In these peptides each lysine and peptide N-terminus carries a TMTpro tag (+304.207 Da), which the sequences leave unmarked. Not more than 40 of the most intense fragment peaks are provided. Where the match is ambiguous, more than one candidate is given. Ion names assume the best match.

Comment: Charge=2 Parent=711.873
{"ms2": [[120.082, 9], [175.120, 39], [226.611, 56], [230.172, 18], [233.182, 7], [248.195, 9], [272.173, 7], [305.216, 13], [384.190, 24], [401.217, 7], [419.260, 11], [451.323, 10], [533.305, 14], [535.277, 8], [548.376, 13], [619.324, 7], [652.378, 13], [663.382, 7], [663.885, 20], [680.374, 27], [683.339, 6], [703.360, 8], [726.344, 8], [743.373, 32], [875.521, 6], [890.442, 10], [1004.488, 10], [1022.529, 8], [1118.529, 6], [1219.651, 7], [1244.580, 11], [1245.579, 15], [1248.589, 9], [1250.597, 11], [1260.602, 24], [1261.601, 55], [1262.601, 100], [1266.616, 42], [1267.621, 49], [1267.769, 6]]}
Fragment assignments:
* 175.12 = y1
* 401.22 = y3
* 743.37 = y7
* 890.44 = y8
* 1004.49 = y9
* 419.26 = b1
* 533.31 = b2
* 680.37 = b3
* 1022.53 = b7
* 384.19 = y3-17
* 726.34 = y7-17
* 652.38 = a3
* 703.36 = prec-17^2
* 120.08 = imm(F)
* 305.22 = cleaved tag
Candidates:
1) NNFPASSPER	99%
Modifications: only the fixed ones; Elemental formula: C55[13C]7H96N16[15N]2O20; Monoisotopic mass: 1421.7224 Da; Intensity explained: 31%

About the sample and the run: This sample is of Mus musculus origin. Conditions of this sample: run type: fraction series; material: neocortex; fraction: basic pH fraction 54. Digestion enzyme: trypsin. Acquisition details: instrument Orbitrap Exploris 480, fragmentation HCD.